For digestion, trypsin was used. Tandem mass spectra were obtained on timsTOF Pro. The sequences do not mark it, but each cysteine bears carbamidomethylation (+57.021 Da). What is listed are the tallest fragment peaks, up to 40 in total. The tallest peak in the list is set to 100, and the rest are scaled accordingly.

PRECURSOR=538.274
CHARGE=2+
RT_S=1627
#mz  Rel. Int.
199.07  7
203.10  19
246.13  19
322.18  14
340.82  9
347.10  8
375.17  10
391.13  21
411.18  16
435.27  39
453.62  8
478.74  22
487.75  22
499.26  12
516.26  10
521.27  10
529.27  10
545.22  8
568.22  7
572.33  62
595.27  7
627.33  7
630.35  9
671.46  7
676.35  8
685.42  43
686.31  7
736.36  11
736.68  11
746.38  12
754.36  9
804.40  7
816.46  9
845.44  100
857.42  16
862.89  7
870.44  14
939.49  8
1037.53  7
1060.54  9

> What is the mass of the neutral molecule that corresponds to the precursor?
The expression (m/z − 1.00728) × 2 evaluates to 1074.533 Da.

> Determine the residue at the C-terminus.
Arginine, R.

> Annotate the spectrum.
435.27 = y3 +IFR | 572.33 = y4 +H | 685.42 = y5 +L | 845.44 = y6 +C | 487.75 = y7++ +E | 391.13 = b3 +TEC | 754.36 = b6 +LHI | 478.74 = y7-H2O++ | 736.36 = b6-H2O | 203.10 = a2 | 529.27 = p-H2O++ | 411.18 = internal CLH

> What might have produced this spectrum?
TECLHIFR
Posterior probability: 0.99

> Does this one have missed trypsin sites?
No missed sites.